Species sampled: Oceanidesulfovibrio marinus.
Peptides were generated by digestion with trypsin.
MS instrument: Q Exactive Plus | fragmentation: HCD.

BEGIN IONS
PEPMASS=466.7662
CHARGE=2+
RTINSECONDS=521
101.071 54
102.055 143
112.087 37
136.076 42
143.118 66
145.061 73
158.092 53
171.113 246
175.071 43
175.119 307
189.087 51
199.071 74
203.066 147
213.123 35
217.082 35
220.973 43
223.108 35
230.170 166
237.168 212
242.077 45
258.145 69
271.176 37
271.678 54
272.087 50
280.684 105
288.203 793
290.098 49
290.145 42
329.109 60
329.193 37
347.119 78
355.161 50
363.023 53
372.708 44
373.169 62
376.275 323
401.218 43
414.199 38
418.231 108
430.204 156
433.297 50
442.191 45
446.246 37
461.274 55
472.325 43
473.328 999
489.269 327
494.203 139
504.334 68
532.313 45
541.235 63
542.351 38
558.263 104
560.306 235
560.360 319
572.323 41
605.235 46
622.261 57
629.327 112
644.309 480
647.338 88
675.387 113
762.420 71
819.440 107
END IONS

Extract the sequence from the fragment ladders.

The precursor's neutral mass is 931.518 Da, given m/z 466.7662 and charge 2+.

y series, C-terminal end first, starting from the mass of water plus a proton (19.018):
y1 376.275: +357.257 = K(+229.16)
y2 473.328: +97.053 = P
y3 560.360: +87.032 = S
y4 675.387: +115.027 = D
y5 762.420: +87.033 = S
y6 819.440: +57.020 = G
Between the last y ion and the whole peptide (MH+): 113.09 = L/I

b series (read from the N-terminus; start 1.007, a proton):
b2 171.113: +170.106 = a gap that fits A + V, or G + L/I (order open)
b3 258.145: +87.032 = S
b4 373.169: +115.024 = D
Last b ion to MH+ minus water: 541.35 = unidentified residues

LGSDSPK(+229.16) matches; calculated mass 931.518 Da. The masses do not tell L from I, so that choice is not read from the ladders.

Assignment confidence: 0.99
Assignments: 143.118 is a2+, 171.113 is b2+, 230.170 is cleaved tag, 258.145 is b3+, 272.087 is internal-SDS-H2O, 290.098 is internal-SDS, 329.193 is y4-H2O++, 347.119 is internal-GSDS, 355.161 is b4-H2O+, 372.708 is y5-H2O++, 373.169 is b4+, 376.275 is y1+, 401.218 is y6-H2O++, 442.191 is b5-H2O+, 473.328 is y2+, 542.351 is y3-H2O+, 560.360 is y3+, 675.387 is y4+, 762.420 is y5+, 819.440 is y6+